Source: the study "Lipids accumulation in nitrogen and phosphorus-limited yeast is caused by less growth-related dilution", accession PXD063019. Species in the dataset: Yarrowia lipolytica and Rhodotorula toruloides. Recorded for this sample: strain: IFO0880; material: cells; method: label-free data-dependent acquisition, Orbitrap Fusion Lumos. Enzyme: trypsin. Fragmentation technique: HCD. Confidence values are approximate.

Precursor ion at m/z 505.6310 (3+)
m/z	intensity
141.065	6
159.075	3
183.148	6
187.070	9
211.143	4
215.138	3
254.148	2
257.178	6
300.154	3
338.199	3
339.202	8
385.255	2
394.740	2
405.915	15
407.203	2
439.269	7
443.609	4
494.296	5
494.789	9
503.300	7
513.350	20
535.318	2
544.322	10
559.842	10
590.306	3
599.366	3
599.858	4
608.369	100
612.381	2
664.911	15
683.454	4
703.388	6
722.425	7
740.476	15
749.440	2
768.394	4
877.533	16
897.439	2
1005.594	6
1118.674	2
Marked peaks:
159.08 a2
183.15 internal LP-28
187.07 b2
211.14 internal LP
257.18 y4(2+)
300.15 b3
339.20 internal PIQ
405.92 y11(3+)
439.27 y8(2+)
443.61 y12(3+)
494.79 y9-17(2+)
503.30 y9(2+)
513.35 y4
559.84 y10(2+)
590.31 internal PIQHGG
599.86 y11-17(2+)
608.37 y11(2+)
664.91 y12(2+)
683.45 y6
722.43 y13(2+)
740.48 y7
877.53 y8
1005.59 y9
1118.67 y10
Candidate: ADLPIQHGGIPLRK
ID confidence: confident, 99%
Calculated monoisotopic mass: 1513.8729 Da
Matched intensity: 84%
Cleavages seen: 9 of 13
Cleavage: one end was not made by the enzyme
Order not fixed by the main ion series: G9-I10, P11-K14